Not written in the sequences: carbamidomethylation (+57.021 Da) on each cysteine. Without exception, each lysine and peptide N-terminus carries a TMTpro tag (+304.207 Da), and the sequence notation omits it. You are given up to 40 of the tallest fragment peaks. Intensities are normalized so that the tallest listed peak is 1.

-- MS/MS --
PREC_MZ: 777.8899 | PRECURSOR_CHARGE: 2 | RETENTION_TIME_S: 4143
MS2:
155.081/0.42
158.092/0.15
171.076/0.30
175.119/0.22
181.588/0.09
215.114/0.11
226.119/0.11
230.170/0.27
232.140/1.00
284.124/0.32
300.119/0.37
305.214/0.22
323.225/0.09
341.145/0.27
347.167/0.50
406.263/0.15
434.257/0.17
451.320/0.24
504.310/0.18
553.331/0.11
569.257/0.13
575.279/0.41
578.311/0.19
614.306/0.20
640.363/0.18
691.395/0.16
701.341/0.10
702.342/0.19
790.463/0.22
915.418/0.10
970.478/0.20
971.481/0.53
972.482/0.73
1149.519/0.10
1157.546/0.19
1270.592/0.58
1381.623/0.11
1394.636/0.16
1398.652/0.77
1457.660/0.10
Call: TFSPQDLDDGR
Match probability: 0.99
Modifications: only the fixed ones
Molecular formula: C60[13C]7H104N16[15N]2O24
Theoretical neutral mass: 1553.7646 Da
Error: +0.4 ppm
Matched intensity: 34%
Protein match: Small ribosomal subunit protein mS39 (Ptcd3, Q14C51)
Protein positions: 404-414
Precursor neutral mass: 1553.765 Da
Residues whose order the peaks leave open: P4-D6, L7-D8
Peak annotations: y2 at 232.140, y3 at 347.167, y5 at 575.279, PQD internal at 341.145, y1 at 175.119, tag ion at 305.214, b3 at 640.363, b1 at 406.263, y1-NH3 at 158.092, PQDLD internal at 569.257, y2-NH3 at 215.114, b2 at 553.331, y8 at 915.418, y10 at 1149.519

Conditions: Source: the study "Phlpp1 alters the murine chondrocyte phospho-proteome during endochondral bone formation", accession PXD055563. This one is from Mus musculus. Experimental condition: material: chondrocytes; extract: total protein (unenriched); fraction: 06. The proteins were cleaved with trypsin. Acquisition instrument: Orbitrap Fusion Lumos.